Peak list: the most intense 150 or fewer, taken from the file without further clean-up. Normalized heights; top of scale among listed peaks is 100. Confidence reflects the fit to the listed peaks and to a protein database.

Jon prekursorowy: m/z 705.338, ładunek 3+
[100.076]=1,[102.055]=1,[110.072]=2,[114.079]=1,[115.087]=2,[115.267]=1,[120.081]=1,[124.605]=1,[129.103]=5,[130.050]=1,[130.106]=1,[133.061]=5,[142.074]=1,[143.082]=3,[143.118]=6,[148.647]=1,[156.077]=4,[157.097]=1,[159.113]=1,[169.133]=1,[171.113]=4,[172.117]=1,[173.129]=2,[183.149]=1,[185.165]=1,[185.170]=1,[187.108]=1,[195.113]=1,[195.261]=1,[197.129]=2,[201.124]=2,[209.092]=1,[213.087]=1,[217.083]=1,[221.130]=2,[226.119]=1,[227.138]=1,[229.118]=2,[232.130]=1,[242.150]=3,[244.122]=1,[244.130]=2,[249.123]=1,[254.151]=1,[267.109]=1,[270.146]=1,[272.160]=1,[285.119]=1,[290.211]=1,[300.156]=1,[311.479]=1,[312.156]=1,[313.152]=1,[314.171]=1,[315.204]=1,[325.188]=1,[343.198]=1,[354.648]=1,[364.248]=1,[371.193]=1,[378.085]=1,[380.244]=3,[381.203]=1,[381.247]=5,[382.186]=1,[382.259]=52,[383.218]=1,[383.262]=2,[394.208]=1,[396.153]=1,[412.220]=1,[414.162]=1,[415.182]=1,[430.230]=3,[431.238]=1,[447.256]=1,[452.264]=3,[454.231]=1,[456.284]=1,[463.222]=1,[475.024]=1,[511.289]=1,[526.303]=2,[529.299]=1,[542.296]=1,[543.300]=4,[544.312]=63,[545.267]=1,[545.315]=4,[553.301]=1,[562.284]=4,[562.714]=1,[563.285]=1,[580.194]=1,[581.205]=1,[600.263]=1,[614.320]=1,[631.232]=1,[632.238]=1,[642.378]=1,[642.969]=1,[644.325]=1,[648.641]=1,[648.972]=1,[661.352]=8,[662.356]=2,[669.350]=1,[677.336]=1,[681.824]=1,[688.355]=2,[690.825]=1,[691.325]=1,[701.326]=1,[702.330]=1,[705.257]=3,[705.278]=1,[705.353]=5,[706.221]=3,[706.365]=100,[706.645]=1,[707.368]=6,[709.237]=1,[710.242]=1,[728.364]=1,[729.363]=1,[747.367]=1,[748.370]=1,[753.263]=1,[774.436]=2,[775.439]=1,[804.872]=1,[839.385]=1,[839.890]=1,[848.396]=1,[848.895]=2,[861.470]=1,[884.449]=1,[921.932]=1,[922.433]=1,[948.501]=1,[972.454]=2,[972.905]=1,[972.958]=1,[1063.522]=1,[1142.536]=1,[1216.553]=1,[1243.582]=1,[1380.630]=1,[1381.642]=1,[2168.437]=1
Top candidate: AVTFSDLHTEEGVKSVEEH 0.90
Modified residues: none
Explained intensity: 10%
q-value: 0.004
Precursor neutral mass: 2112.992 Da
Cleavage: one end was not made by the enzyme
Order taken from the database: A1-V2, S5-D6, G12-V13, S15-V16
Annotated peaks:
| m/z | ion |
|---|---|
| 156.077 | y1 |
| 285.119 | y2 |
| 414.162 | y3 |
| 600.263 | y5 |
| 728.364 | y6 |
| 884.449 | y8 |
| 1142.536 | y10 |
| 1243.582 | y11 |
| 1380.630 | y12 |
| 690.825 | y12^2 |
| 747.367 | y13^2 |
| 848.396 | y15^2 |
| 921.932 | y16^2 |
| 972.454 | y17^2 |
| 648.641 | y17^3 |
| 171.113 | b2 |
| 272.160 | b3 |
| 267.109 | y2-H2O |
| 396.153 | y3-H2O |
| 681.824 | y12-H2O^2 |
| 839.385 | y15-H2O^2 |
| 254.151 | b3-H2O |
| 143.118 | a2 |
| 102.055 | imm(E) |
| 110.072 | imm(H) |
| 120.081 | imm(F) |
| 172.117 | b2 M+1 |
| 648.972 | y17^3 M+1 |
| 691.325 | y12^2 M+1 |
| 729.363 | y6 M+1 |
| 839.890 | y15-H2O^2 M+1 |
| 922.433 | y16^2 M+1 |
| 972.958 | y17^2 M+1 |
| 1381.642 | y12 M+1 |

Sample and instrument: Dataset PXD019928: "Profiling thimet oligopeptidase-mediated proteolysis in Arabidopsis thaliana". The origin of the sample is Arabidopsis thaliana. Label-free peptidomics compares the endogenous leaf peptidome of wild-type Arabidopsis (Col-0) with a top1top2 thimet oligopeptidase double knockout to find putative TOP substrates in vivo. Three biological replicates per genotype were grown for 6 weeks and leaves harvested. Conditions of this sample: strain: Col-0; material: leaf (rosette); genotype: wild type; time: 6 weeks; extract: TCA/acetone extract, SCX peptide enrichment. The digesting enzyme was trypsin. These spectra were measured on Q Exactive HF-X.